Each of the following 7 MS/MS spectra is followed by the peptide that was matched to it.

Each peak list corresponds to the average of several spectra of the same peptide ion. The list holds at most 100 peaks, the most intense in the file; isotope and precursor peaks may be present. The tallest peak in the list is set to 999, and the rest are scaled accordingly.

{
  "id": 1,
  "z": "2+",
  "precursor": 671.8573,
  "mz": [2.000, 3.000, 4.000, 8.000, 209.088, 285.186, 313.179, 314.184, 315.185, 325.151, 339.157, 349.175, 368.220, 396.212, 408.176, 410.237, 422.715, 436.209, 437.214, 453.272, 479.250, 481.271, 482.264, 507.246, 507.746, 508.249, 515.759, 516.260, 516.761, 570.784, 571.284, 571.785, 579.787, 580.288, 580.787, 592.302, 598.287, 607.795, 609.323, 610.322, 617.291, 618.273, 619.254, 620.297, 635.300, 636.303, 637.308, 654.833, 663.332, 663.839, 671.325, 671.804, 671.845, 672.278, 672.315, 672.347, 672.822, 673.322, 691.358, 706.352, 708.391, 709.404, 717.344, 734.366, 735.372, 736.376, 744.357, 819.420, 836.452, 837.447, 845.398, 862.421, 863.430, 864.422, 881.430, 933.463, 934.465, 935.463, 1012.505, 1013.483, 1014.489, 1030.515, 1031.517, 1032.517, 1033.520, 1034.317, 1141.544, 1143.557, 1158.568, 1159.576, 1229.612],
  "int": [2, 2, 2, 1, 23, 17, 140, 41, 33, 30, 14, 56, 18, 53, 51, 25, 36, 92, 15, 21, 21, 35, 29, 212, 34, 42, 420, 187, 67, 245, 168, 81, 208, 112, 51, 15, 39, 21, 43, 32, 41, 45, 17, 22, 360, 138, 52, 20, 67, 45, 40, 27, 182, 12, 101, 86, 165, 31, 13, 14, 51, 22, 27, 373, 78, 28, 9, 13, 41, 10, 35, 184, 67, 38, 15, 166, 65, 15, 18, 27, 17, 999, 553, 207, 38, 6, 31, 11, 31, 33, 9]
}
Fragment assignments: a3 at 285.186, b3 at 313.179, b3 M+1 at 314.184, y3 at 349.175, internal PAQV at 396.212, b4 at 410.237, y8-H2O^2 at 422.715, y4 at 436.209, y4 M+1 at 437.214, a5 at 453.272, b5 at 481.271, y5 at 507.246, y5 M+1 at 508.249, y10^2 at 515.759, y10^2 M+1 at 516.260, y10^2 M+2 at 516.761, y11-H2O^2 at 570.784, y11-H2O^2 M+1 at 571.284, y11-H2O^2 M+2 at 571.785, y11^2 at 579.787, y11^2 M+1 at 580.288, y11^2 M+2 at 580.787, b6-NH3 at 592.302, b6 at 609.323, b6 M+1 at 610.322, y6-H2O at 617.291, y6-NH3 at 618.273, y6 at 635.300, y6 M+1 at 636.303, y6 M+2 at 637.308, precursor-NH3^2 at 663.332, precursor-NH3^2 M+1 at 663.839, precursor^2 at 671.845, precursor^2 M+1 at 672.347, b7-NH3 at 691.358, b7 at 708.391, b7 M+1 at 709.404, y7-NH3 at 717.344, y7 at 734.366, y7 M+1 at 735.372, y7 M+2 at 736.376, b8-NH3 at 819.420, b8 at 836.452, b8 M+1 at 837.447, y8-NH3 at 845.398, y8 at 862.421, y8 M+1 at 863.430, y8 M+2 at 864.422, y9 at 933.463, y9 M+1 at 934.465, y9 M+2 at 935.463, y10-H2O at 1012.505, y10-NH3 at 1013.483, y10-NH3 M+1 at 1014.489, y10 at 1030.515, y10 M+1 at 1031.517, y10 M+2 at 1032.517, y10 M+3 at 1033.520, y11-NH3 at 1141.544, y11 at 1158.568, y11 M+1 at 1159.576, y12 at 1229.612
Top candidate: LAQPAQVQASSSR
ID confidence: 99%
Mods: none; Order taken from the database: S11-R13

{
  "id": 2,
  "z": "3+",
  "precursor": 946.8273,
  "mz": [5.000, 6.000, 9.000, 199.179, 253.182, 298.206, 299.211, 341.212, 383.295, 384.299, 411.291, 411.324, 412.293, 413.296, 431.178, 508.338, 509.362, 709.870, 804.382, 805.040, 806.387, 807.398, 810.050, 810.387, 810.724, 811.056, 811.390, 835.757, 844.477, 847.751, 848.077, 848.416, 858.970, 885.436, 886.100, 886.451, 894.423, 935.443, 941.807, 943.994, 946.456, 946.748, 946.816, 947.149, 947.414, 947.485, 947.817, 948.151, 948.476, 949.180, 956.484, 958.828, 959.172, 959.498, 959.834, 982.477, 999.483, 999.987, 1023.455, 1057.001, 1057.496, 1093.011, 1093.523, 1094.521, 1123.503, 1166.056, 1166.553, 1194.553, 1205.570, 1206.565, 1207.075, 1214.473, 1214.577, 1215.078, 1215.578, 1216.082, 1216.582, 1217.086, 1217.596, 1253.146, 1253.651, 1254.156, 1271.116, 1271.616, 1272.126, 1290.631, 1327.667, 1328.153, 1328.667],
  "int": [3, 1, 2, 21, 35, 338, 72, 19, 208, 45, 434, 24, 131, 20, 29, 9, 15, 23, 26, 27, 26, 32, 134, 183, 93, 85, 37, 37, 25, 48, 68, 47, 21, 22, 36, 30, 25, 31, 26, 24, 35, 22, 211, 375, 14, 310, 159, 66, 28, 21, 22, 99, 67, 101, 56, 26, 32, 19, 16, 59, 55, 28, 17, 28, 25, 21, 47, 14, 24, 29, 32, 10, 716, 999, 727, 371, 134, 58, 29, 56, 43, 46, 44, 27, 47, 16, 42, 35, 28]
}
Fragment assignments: b3 at 298.206, b3 M+1 at 299.211, a4 at 383.295, a4 M+1 at 384.299, b4 at 411.291, b4 M+1 at 412.293, b4 M+2 at 413.296, b5 at 508.338, y7 at 806.387, y23^3 at 847.751, y23^3 M+1 at 848.077, y23^3 M+2 at 848.416, y24^3 at 885.436, y8 at 935.443, b18-NH3^2 at 943.994, precursor^3 at 946.816, precursor^3 M+1 at 947.149, precursor^3 M+2 at 947.485, precursor^3 M+3 at 947.817, y18^2 at 999.483, y18^2 M+1 at 999.987, y19^2 at 1057.001, y19^2 M+1 at 1057.496, y10 at 1123.503, y21^2 at 1166.056, y21^2 M+1 at 1166.553, y22-H2O^2 at 1205.570, y22^2 at 1214.577, y22^2 M+1 at 1215.078, y22^2 M+2 at 1215.578, y22^2 M+3 at 1216.082, y23^2 at 1271.116, y23^2 M+1 at 1271.616, y23^2 M+2 at 1272.126, y24^2 at 1327.667, y24^2 M+1 at 1328.153, y24^2 M+2 at 1328.667
Top candidate: LALIPFADLVNHSPNITSEGSSWEIK
ID confidence: 90%
Mods: none; Order taken from the database: L1-A2, F6-A7, L9-I16, T17-S18, G20-K26

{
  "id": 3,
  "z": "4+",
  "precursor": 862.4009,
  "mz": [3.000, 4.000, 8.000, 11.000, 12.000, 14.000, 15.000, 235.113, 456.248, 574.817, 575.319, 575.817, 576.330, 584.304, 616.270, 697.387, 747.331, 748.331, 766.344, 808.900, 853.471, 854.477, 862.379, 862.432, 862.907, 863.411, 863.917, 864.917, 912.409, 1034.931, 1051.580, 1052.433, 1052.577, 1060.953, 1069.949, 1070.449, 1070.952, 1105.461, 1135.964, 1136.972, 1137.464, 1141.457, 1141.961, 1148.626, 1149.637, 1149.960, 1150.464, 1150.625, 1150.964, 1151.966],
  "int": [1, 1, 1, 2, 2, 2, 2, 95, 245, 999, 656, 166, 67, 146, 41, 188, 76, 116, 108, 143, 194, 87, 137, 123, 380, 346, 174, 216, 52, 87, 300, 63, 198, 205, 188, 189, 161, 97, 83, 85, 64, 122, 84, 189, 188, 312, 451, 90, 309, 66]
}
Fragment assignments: b2 at 235.113, y4 at 456.248, y11^2 at 574.817, y11^2 M+1 at 575.319, y11^2 M+2 at 575.817, y5 at 584.304, y6 at 697.387, b8-H2O at 747.331, y8 at 853.471, y8 M+1 at 854.477, precursor^4 at 862.379, b9 at 912.409, y10 at 1051.580, y10 M+1 at 1052.577, b21-H2O^2 at 1060.953, b21^2 at 1069.949, b21^2 M+1 at 1070.449, b21^2 M+2 at 1070.952, b22-NH3^2 at 1141.457, b22-NH3^2 M+1 at 1141.961, y11 at 1148.626, y11 M+1 at 1149.637, y11 M+2 at 1150.625
Top candidate: HPSSASPTFSSGSPSTHWDNAC[Carbamidomethyl]PPTGVLQPSPR
ID confidence: 90%
Mods: carbamidomethylation on C22; Order taken from the database: H1-P2, S3-F9, S10-A21, P24-T25, G26-V27, P30-R33

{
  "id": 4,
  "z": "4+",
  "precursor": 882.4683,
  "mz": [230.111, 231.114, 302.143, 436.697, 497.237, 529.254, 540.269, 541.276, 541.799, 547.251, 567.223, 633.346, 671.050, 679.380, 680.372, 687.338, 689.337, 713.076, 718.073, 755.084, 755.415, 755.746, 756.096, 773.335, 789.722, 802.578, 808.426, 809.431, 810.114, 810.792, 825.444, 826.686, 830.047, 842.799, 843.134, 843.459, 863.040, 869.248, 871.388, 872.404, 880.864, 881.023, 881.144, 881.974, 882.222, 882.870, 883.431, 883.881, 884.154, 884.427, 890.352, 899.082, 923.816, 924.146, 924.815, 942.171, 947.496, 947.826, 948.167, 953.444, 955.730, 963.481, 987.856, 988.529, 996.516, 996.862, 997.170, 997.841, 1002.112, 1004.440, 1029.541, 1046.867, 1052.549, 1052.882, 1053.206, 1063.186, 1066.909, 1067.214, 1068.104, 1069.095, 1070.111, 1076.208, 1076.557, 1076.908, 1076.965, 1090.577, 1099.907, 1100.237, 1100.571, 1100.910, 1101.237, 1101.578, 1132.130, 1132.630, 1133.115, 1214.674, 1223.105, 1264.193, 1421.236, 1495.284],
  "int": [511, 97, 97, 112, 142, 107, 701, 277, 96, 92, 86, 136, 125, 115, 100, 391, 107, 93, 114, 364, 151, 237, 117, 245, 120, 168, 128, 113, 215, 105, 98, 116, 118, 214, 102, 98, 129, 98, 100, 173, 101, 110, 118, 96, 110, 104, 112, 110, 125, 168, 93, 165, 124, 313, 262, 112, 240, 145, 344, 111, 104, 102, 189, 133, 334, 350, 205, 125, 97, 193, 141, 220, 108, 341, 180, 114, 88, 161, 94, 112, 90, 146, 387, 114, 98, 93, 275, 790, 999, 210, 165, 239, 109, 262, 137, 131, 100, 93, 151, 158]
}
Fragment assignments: y2 at 230.111, y2 M+1 at 231.114, y6 at 540.269, y6 M+1 at 541.276, b18^3 at 679.380, y7 at 687.338, b20^3 at 755.084, b20^3 M+1 at 755.415, b20^3 M+2 at 755.746, b24^3 at 923.816, b24^3 M+1 at 924.146, b25^3 at 947.496, b25^3 M+1 at 947.826, b25^3 M+2 at 948.167, b26^3 at 996.516, b26^3 M+1 at 996.862, b28^3 at 1052.549, b28^3 M+1 at 1052.882, b28^3 M+2 at 1053.206, b19^2 at 1068.104, b30^3 at 1099.907, b30^3 M+1 at 1100.237, b30^3 M+2 at 1100.571, b30^3 M+3 at 1100.910, b20^2 at 1132.130, b20^2 M+1 at 1132.630, b20^2 M+2 at 1133.115
Top candidate: KVPVLIHHGKPVC[Carbamidomethyl]ESQIIVQYVDEAFPAAAPN
ID confidence: 90%
Mods: carbamidomethylation on C13; Order taken from the database: K1-I18, Y21-E24, P27-A28, P31-N32

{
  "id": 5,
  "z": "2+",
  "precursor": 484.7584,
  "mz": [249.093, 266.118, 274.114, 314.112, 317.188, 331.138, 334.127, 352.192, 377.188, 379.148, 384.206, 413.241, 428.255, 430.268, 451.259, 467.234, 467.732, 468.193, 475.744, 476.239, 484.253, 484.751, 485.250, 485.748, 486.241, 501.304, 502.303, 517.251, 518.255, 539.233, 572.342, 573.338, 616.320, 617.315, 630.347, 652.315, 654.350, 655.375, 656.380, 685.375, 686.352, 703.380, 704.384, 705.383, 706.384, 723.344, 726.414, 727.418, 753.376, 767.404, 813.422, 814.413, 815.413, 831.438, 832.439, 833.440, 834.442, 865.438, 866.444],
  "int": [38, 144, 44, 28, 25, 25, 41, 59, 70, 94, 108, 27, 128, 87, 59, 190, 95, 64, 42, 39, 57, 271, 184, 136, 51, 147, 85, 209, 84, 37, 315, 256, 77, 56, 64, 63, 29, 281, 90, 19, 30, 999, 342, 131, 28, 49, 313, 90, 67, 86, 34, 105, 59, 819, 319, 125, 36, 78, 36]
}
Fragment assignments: b2-NH3 at 249.093, b2 at 266.118, internal MAA at 274.114, y3 at 317.188, internal QMA at 331.138, y7^2 at 352.192, b3-H2O at 379.148, y4-NH3 at 413.241, y4 at 430.268, b4 at 468.193, precursor-H2O^2 at 475.744, precursor-NH3^2 at 476.239, precursor^2 at 484.751, precursor^2 M+1 at 485.250, precursor^2 M+2 at 485.748, precursor^2 M+3 at 486.241, y5 at 501.304, y5 M+1 at 502.303, b5 at 539.233, y6 at 572.342, b6 at 652.315, y7-NH3 at 686.352, y7 at 703.380, y7 M+1 at 704.384, y7 M+2 at 705.383, y7 M+3 at 706.384, b7 at 723.344, y8-NH3 at 814.413, y8-NH3 M+1 at 815.413, y8 at 831.438, y8 M+1 at 832.439, y8 M+2 at 833.440, y8 M+3 at 834.442
Top candidate: HQMAALAAR
ID confidence: 99%
Mods: none; Order taken from the database: A8-R9

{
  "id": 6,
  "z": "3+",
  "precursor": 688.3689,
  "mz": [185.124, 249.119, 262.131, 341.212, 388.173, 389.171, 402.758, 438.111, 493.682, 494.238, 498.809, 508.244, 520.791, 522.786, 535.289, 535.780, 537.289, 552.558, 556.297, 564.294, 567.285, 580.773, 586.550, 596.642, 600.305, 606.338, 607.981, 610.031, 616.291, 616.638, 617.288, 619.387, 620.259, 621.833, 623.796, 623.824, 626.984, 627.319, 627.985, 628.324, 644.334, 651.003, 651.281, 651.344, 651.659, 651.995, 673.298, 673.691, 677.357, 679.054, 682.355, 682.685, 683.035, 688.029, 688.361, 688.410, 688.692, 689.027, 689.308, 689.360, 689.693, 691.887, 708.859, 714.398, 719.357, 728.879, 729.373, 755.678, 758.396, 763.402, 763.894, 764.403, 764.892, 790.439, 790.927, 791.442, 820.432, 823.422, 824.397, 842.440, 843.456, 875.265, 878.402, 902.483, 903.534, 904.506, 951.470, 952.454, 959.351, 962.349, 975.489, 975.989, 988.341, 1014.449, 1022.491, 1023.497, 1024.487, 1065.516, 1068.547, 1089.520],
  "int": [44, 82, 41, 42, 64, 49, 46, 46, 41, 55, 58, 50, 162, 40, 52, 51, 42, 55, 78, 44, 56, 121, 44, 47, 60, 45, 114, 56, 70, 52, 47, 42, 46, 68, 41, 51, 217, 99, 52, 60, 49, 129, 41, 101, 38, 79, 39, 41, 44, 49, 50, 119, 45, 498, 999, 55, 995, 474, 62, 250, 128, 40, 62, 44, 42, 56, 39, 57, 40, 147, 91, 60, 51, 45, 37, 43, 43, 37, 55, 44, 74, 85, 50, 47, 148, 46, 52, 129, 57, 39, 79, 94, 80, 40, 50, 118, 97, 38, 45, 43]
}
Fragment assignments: b2 at 185.124, y2 at 262.131, internal NIL at 341.212, b10^2 at 520.791, b11^2 at 556.297, y10^2 at 580.773, b6 at 606.338, y16^3 at 607.981, y11^2 at 616.291, y17^3 at 626.984, y17^3 M+1 at 627.319, precursor-H2O^3 at 682.355, precursor-NH3^3 at 682.685, precursor^3 at 688.361, precursor^3 M+1 at 688.692, precursor^3 M+2 at 689.027, precursor^3 M+3 at 689.360, b15^2 at 763.402, b15^2 M+1 at 763.894, b15^2 M+2 at 764.403, b15^2 M+3 at 764.892, y7 at 823.422, y16-H2O^2 at 902.483, b9 at 903.534, y8 at 952.454, y18^2 at 975.489, y18^2 M+1 at 975.989, y9 at 1023.497, y9 M+1 at 1024.487
Top candidate: IAGHNILLAHAEAVDLYN[Deamidated]K
ID confidence: 99%
Mods: deamidation on N18; Order taken from the database: H4-I6, A13-D15, L16-Y17, N18-K19

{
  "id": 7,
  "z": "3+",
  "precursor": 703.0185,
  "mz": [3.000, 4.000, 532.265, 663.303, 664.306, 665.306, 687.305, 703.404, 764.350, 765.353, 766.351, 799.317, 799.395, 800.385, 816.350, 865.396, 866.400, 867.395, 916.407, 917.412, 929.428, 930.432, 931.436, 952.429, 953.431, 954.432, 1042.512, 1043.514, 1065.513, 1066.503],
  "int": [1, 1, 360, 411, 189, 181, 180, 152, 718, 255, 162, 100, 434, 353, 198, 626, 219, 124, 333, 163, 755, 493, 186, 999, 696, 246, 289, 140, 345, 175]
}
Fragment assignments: y4 at 532.265, y5 at 663.303, y5 M+1 at 664.306, y17^3 at 665.306, b6 at 687.305, y6 at 764.350, y6 M+1 at 765.353, y6 M+2 at 766.351, b7 at 800.385, y7 at 865.396, y7 M+1 at 866.400, y7 M+2 at 867.395, b8 at 929.428, b8 M+1 at 930.432, b8 M+2 at 931.436, y8 at 952.429, y8 M+1 at 953.431, y8 M+2 at 954.432, b9 at 1042.512, b9 M+1 at 1043.514, y9 at 1065.513, y9 M+1 at 1066.503
Top candidate: LAINDC[Carbamidomethyl]LELLSTTMDELR
ID confidence: 99%
Mods: carbamidomethylation on C6; Order taken from the database: A2-C6, D15-R18

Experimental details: Biological source: Zea mays. Fragmentation = CID.